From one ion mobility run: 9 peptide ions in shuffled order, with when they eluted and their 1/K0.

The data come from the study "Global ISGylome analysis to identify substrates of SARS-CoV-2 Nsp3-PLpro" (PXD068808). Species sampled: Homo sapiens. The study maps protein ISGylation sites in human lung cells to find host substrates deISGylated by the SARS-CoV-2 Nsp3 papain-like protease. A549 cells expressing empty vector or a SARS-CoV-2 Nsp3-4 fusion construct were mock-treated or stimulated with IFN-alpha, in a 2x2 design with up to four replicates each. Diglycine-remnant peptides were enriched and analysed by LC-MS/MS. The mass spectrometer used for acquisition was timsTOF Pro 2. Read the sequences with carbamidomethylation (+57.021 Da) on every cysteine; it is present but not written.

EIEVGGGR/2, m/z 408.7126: 19.8 min, 1/K0 0.715
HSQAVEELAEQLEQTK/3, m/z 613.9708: 36.7 min, 1/K0 0.863
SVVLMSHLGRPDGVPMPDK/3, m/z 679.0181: 33.9 min, 1/K0 0.883
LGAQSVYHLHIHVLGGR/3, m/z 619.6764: 32.3 min, 1/K0 0.850
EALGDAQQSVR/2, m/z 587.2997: 21.3 min, 1/K0 0.856
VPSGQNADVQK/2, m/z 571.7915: 16.2 min, 1/K0 0.843
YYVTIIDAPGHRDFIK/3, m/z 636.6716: 35.1 min, 1/K0 0.843
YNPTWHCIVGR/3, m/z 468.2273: 30.7 min, 1/K0 0.753
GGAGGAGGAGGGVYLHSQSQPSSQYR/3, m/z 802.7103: 24.5 min, 1/K0 0.883